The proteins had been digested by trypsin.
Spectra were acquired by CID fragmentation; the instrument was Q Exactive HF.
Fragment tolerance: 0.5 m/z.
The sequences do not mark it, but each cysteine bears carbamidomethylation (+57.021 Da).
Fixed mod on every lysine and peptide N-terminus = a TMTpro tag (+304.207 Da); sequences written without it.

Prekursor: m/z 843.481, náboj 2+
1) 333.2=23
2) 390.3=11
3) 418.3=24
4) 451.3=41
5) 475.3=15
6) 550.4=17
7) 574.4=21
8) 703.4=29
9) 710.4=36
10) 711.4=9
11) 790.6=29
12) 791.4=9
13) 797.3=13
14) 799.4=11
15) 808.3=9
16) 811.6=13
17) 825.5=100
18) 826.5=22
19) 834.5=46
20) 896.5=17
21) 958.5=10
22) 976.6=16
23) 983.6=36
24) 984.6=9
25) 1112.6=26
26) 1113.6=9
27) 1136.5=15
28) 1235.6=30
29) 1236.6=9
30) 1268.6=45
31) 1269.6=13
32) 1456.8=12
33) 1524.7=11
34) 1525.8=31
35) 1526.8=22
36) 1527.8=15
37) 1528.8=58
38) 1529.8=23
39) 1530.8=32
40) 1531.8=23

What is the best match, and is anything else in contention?
- LGVESWCVK [99%]

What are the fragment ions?
451.3 is y1 | 550.4 is y2 | 710.4 is y3 | 896.5 is y4 | 983.6 is y5 | 1112.6 is y6 | 1268.6 is y8 | 418.3 is b1 | 475.3 is b2 | 574.4 is b3 | 703.4 is b4 | 790.6 is b5 | 976.6 is b6 | 1136.5 is b7 | 1235.6 is b8 | 958.5 is b6-H2O | 390.3 is a1 | 834.5 is precursor-H2O++ | 711.4 is y3 isotope | 791.4 is b5 isotope | 984.6 is y5 isotope | 1113.6 is y6 isotope | 1236.6 is b8 isotope | 1269.6 is y8 isotope

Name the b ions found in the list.
b1, b2, b3, b4, b5, b6, b7 and b8.